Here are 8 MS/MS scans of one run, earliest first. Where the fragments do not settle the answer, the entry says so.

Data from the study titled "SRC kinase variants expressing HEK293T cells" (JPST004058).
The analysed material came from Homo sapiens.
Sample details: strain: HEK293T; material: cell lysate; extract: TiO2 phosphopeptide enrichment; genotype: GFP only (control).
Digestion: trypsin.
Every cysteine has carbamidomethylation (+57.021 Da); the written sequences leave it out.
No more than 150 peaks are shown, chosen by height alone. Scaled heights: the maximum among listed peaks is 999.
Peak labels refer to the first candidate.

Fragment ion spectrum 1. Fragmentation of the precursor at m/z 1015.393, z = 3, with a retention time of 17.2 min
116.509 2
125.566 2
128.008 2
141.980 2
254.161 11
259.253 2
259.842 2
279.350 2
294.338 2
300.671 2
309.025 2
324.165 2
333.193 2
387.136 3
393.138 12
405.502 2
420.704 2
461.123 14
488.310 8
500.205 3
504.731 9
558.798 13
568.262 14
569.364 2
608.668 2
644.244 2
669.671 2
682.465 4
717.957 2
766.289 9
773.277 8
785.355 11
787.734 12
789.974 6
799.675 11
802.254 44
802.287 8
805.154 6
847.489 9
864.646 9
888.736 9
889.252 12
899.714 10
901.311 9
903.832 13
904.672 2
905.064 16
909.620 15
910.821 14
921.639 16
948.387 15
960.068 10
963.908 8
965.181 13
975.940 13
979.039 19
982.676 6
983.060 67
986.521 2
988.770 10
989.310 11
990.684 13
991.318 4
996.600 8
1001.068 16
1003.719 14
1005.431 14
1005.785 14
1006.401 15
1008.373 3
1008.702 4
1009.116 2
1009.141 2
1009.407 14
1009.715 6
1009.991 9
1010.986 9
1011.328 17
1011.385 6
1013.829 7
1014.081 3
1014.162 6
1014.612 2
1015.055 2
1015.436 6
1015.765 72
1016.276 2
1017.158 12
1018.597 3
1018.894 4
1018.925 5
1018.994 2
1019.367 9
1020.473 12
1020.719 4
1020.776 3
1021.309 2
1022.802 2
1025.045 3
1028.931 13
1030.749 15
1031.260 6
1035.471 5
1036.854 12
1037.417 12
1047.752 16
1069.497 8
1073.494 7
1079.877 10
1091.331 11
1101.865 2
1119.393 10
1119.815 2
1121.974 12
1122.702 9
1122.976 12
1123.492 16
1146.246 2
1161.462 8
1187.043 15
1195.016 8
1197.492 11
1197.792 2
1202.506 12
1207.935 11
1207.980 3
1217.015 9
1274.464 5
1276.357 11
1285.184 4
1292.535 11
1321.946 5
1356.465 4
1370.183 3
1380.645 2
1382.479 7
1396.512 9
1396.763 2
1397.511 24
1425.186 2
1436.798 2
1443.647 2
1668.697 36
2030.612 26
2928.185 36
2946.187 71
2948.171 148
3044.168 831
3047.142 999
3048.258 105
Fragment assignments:
461.123	y4
802.254	y7
254.161	b2
1028.931	b18++
1121.974	b20++
1292.535	b23++
1009.407	precursor-H2O+++
1009.715	precursor-NH3+++
3044.168	precursor
Suggested sequence: RPGTQGHLGPEKEEEES(+79.97)DGEPEDSS(+79.97)TS
Probability: 10%
Competing matches: RPGTQGHLGPEKEEEES(+79.97)DGEPEDS(+79.97)STS (10%); RPGT(+79.97)QGHLGPEKEEEESDGEPEDSS(+79.97)TS (10%); RPGT(+79.97)QGHLGPEKEEEESDGEPEDS(+79.97)STS (10%)

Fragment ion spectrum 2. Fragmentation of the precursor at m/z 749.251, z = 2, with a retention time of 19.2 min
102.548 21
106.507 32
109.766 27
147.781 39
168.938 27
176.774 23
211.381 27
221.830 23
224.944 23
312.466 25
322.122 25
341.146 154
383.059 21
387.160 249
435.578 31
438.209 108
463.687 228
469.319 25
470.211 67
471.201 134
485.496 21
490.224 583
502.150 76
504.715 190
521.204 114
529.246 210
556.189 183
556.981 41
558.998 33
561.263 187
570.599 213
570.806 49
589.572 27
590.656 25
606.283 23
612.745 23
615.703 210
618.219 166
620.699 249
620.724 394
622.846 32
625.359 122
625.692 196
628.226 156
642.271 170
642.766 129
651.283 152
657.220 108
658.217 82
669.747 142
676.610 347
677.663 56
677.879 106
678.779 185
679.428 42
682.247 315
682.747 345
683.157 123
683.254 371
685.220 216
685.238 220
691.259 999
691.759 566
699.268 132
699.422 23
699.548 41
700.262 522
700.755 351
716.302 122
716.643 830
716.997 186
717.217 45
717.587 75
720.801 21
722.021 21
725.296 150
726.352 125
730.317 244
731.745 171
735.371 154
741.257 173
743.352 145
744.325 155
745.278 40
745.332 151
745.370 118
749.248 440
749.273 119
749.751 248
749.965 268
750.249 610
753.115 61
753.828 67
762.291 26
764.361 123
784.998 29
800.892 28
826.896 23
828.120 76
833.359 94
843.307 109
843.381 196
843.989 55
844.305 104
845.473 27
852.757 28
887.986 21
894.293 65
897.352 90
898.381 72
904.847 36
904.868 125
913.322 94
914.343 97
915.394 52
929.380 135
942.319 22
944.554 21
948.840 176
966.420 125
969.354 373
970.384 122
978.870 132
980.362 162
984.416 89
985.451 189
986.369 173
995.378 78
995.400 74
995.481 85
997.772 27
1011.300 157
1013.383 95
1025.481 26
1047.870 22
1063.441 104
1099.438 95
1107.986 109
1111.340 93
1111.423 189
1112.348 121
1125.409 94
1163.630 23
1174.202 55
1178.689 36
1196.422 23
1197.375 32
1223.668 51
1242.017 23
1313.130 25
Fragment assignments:
490.224	y4
657.220	y5
843.307	y6
1111.340	y8
556.189	y8++
620.699	y9++
685.220	y10++
913.322	y7-NH3
1013.383	y8-H3PO4
700.262	precursor-H3PO4++
749.248	precursor++
658.217	y5 13C
749.751	precursor++ 13C
844.305	y6 13C
1112.348	y8 13C
Suggested sequence: GAEET(+79.97)SWS(+79.97)GEER
Probability: 75%
Competing matches: GAEETS(+79.97)WS(+79.97)GEER (10%)

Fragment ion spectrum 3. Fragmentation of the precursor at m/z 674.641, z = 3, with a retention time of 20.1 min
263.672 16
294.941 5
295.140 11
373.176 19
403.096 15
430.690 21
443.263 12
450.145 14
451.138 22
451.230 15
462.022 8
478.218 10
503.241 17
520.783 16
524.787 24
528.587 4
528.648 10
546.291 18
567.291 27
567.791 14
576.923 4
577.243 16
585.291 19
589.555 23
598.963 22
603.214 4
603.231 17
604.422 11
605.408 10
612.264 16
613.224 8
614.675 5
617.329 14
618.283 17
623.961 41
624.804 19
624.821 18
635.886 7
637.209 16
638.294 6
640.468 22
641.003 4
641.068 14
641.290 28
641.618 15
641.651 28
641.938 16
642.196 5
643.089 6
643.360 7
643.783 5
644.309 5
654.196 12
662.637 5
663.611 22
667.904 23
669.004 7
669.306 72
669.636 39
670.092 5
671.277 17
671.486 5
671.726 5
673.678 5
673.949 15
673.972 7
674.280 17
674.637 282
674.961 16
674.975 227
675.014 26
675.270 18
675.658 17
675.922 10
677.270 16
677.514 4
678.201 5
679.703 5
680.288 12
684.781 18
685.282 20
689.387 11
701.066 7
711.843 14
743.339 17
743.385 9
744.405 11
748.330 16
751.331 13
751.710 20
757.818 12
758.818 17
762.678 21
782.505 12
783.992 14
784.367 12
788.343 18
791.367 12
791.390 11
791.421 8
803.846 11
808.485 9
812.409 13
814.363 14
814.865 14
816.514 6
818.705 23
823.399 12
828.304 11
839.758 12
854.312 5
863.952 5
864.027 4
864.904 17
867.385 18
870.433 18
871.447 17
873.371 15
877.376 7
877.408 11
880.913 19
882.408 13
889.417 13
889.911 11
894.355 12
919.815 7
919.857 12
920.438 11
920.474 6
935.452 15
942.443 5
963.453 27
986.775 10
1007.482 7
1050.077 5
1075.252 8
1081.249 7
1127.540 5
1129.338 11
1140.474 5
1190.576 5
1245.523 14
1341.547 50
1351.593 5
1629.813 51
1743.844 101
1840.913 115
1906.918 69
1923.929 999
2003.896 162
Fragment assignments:
748.330	y6
877.376	y7
503.241	y8++
567.291	y9++
624.804	y10++
1629.813	y14
1743.844	y15
1840.913	y16
450.145	b4
373.176	y3-H2O
430.690	y7-NH3++
295.140	b3-H3PO4
791.367	b8-H3PO4
1127.540	b10-H2O
751.331	b13-NH3++
889.417	b16-H3PO4++
567.791	y9++ 13C
889.911	b16-H3PO4++ 13C
Suggested sequence: T(+79.97)PNGPNIDKKEEDLEDK
Probability: 90%
Formula: C81H133N22O36P
Theoretical neutral mass: 2020.8990 Da
Stretches of unproven order: P5-I7, E12-K17

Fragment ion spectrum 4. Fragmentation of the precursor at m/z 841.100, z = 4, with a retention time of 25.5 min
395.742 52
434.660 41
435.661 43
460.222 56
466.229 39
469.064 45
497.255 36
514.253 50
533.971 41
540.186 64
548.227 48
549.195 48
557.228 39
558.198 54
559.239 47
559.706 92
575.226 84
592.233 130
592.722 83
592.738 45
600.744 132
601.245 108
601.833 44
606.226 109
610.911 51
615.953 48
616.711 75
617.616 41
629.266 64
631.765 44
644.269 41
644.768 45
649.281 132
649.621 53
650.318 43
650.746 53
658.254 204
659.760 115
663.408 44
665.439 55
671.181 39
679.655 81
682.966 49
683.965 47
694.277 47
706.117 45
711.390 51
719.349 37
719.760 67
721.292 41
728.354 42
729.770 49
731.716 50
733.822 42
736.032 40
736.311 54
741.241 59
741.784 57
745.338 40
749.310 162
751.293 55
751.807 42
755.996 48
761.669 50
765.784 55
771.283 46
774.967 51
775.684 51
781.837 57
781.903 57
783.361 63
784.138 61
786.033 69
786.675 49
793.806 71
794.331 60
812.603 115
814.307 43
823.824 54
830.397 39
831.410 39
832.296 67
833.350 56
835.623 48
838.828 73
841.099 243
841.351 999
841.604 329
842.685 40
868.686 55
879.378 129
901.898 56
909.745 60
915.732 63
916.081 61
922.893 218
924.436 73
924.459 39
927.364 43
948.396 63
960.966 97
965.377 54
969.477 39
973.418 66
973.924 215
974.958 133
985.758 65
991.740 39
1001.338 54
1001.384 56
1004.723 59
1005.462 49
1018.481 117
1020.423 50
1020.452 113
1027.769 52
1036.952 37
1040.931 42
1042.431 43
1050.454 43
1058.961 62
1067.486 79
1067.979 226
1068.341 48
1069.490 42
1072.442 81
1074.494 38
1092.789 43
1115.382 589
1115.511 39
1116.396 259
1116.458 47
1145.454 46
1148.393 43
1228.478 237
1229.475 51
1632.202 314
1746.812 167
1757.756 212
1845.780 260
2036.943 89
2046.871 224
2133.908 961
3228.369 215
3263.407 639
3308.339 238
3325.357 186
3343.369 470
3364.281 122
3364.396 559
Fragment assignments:
395.742	y7++
1757.756	y15
879.378	y15++
922.893	y16++
973.418	y17++
649.281	y17+++
2046.871	y18
682.966	y18+++
2133.908	y19
948.396	y25+++
771.283	b7
1001.338	b9
1115.382	b10
558.198	b10++
1228.478	b11
658.254	b12++
1072.442	b29+++
601.833	y11-NH3++
728.354	y13-H3PO4++
830.397	y15-H3PO4++
1746.812	y16-H3PO4
924.436	y17-H3PO4++
974.958	y18-H3PO4++
1018.481	y19-H3PO4++
1058.961	y19-NH3++
3228.369	y29-H2O
434.660	b8-H2O++
549.195	b10-H2O++
606.226	b11-NH3++
793.806	b15-H2O++
841.099	precursor++++
649.621	y17+++ 13C
1229.475	b11 13C
Suggested sequence: DSTSQHDDDNISTTSGFS(+79.97)S(+79.97)RASDKDITVSK
Probability: 15%
Competing matches: DSTSQHDDDNISTTSGFSSRASDKDIT(+79.97)VS(+79.97)K (15%); DSTSQHDDDNISTTSGFS(+79.97)SRAS(+79.97)DKDITVSK (10%); DSTSQHDDDNISTTSGFSS(+79.97)RAS(+79.97)DKDITVSK (10%)

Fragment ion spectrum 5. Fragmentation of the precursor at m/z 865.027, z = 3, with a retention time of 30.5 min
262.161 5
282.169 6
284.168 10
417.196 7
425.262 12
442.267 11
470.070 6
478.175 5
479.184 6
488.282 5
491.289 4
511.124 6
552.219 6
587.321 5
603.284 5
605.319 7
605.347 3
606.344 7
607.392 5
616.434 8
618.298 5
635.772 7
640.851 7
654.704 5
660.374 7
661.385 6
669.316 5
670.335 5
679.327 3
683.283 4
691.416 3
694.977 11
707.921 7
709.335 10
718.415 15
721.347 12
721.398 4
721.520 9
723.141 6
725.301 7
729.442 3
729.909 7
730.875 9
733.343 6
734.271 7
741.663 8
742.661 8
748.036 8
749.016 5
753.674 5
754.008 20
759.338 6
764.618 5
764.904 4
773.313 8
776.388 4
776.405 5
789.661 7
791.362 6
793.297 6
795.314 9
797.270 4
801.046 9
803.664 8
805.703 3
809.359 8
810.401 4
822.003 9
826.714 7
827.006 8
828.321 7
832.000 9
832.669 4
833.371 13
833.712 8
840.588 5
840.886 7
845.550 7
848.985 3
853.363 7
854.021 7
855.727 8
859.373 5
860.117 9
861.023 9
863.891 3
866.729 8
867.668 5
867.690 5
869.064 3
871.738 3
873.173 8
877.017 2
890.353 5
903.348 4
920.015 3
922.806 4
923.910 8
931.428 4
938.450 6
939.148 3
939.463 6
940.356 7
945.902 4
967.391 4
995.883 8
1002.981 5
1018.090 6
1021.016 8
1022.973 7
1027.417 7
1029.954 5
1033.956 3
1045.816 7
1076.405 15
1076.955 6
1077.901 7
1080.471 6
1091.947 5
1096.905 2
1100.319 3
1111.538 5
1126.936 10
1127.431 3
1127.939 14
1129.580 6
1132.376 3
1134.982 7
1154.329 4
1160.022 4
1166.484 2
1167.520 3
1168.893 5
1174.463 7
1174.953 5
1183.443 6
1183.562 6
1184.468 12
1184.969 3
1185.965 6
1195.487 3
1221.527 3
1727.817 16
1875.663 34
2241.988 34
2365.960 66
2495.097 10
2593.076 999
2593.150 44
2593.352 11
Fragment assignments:
1875.663	y15
1076.405	y17++
1126.936	y18++
2365.960	y19
442.267	b4
718.415	b6
1027.417	y17-H3PO4++
1174.463	y19-H2O++
587.321	b5-H2O
2593.076	precursor
1127.431	y18++ 13C
Suggested sequence: VQLTYLPHGCPKTS(+79.97)SEEEDS(+79.97)R
Probability: 15%
Competing matches: VQLTYLPHGCPKTSS(+79.97)EEEDS(+79.97)R (15%); VQLTYLPHGCPKTS(+79.97)S(+79.97)EEEDSR (10%); VQLTYLPHGCPKT(+79.97)SSEEEDS(+79.97)R (10%)

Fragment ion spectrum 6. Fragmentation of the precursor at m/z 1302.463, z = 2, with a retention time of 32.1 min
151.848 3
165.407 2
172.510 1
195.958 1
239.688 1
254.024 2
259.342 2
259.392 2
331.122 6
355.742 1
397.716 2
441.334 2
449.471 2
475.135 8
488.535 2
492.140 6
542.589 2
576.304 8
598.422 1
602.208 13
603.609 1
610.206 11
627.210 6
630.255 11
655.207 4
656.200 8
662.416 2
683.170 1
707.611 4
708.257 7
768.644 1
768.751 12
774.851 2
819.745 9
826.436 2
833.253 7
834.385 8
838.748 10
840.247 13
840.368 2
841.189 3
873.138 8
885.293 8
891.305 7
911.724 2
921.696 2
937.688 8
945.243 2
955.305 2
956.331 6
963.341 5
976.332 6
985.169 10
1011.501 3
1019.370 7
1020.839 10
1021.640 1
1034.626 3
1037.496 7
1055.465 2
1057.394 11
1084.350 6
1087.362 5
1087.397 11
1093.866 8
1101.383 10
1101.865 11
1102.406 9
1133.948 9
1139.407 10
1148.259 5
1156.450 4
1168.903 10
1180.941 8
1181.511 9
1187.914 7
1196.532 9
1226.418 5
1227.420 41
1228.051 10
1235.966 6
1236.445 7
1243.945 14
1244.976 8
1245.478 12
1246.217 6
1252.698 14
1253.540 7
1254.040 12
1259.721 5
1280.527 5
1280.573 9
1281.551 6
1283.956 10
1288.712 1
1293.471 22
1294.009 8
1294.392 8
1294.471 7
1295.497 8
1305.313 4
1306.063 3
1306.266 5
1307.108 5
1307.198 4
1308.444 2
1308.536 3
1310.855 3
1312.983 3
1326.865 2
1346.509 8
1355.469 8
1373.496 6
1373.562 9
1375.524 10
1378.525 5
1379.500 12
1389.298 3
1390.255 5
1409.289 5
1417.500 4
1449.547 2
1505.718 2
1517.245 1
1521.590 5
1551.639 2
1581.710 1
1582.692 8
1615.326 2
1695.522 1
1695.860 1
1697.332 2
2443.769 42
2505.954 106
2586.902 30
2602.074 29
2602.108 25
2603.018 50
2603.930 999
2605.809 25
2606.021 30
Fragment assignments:
1378.525	y11
1449.547	y12
1244.976	y21++
492.140	b4
655.207	b5
955.305	b8
1084.350	b9
1226.418	b11
1373.496	b12
1280.527	y11-H3PO4
1551.639	y14-H3PO4
1235.966	y21-H2O++
1236.445	y21-NH3++
1355.469	b12-H2O
627.210	a5
1293.471	precursor-H2O++
2603.930	precursor
1245.478	y21++ 13C
Suggested sequence: DESCYDNAEAAFSDDEEDLNS(+79.97)K
Probability: 25%
Competing matches: DESCYDNAEAAFS(+79.97)DDEEDLNSK (20%); DES(+79.97)CYDNAEAAFSDDEEDLNSK (5%); DESCY(+79.97)DNAEAAFSDDEEDLNSK (5%)

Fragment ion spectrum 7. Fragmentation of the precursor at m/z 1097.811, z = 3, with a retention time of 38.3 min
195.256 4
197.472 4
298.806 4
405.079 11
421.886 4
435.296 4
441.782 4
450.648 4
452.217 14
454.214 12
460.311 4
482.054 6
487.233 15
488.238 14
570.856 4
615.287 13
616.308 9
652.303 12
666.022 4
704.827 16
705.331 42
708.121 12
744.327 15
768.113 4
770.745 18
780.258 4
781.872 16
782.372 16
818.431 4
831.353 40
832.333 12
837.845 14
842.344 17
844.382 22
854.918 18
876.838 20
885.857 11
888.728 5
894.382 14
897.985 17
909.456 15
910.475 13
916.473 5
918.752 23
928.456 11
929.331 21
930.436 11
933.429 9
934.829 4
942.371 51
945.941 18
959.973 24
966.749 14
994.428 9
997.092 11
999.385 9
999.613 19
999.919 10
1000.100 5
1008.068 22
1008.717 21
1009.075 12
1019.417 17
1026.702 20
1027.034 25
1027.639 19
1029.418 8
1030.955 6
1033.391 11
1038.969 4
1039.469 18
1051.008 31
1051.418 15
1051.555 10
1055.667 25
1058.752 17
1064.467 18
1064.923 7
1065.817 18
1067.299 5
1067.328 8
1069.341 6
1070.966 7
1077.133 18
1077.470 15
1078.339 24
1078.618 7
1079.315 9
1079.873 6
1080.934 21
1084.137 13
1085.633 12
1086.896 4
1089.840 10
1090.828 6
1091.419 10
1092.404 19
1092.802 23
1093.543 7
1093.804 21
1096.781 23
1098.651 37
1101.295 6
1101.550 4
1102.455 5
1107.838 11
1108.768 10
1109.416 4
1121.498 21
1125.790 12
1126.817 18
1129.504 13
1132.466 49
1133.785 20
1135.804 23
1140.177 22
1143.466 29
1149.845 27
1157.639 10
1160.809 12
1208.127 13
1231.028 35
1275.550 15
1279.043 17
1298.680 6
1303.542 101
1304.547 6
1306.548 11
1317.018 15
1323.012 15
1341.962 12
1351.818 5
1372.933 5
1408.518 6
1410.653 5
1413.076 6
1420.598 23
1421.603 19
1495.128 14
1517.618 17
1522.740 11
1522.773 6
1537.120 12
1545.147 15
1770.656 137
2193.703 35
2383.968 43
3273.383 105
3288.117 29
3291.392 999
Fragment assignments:
452.217	y4
615.287	y5
744.327	y6
831.353	y7
994.428	y8
1303.542	y11
1770.656	y15
942.371	y16++
704.827	b12++
1231.028	b21++
1420.598	b24++
1091.419	y9-H2O
1092.404	y9-NH3
876.838	y15-H2O++
945.941	b17-H3PO4++
3291.392	precursor
1304.547	y11 13C
Suggested sequence: DIDHETVVEEQIIGENS(+79.97)PPDYSEYM(+15.99)TGK
Probability: 90%
Formula: C137H208N33O57PS
Theoretical neutral mass: 3290.3850 Da
Stretches of unproven order: D1-I12, G14-S17, P18-D20, M25-K28

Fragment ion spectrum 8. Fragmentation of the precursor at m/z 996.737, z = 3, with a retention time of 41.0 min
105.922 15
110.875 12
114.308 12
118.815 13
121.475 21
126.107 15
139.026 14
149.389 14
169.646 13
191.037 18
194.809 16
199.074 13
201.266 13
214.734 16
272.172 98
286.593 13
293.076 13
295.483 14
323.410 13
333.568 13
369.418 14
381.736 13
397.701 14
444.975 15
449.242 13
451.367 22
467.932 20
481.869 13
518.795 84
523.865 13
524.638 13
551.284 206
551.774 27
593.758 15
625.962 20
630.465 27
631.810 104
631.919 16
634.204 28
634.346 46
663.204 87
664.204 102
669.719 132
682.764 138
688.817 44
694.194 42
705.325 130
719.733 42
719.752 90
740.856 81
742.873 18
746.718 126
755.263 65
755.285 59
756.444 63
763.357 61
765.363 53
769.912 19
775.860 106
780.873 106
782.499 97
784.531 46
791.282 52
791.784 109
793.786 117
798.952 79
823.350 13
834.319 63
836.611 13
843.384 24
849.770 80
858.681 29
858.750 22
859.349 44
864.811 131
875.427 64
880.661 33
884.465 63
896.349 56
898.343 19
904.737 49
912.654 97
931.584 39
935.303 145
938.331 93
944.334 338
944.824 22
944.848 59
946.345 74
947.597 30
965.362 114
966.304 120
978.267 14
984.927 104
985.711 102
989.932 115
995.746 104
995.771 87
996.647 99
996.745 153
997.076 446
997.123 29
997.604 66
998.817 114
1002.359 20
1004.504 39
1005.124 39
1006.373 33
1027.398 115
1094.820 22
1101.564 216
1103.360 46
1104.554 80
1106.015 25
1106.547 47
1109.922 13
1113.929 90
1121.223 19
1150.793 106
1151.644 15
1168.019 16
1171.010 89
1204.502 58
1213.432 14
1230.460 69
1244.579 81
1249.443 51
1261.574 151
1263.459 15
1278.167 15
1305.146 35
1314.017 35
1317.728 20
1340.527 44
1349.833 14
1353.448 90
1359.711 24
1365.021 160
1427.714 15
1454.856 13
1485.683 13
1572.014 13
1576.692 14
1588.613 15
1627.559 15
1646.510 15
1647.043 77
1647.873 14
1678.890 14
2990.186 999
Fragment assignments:
763.357	y7
1004.504	y9
1101.564	y10
551.284	y10++
1261.574	y11
775.860	y14++
663.204	b11++
719.752	b12++
755.263	b13++
944.334	b16++
1244.579	y11-NH3
1340.527	b12-H3PO4
1263.459	b22-NH3++
996.745	precursor+++
997.076	precursor+++ 13C
Suggested sequence: AMDNHS(+79.97)DSEEELAAFCPQLDDSTVAR
Probability: 60%
Competing matches: AMDNHSDS(+79.97)EEELAAFCPQLDDSTVAR (30%)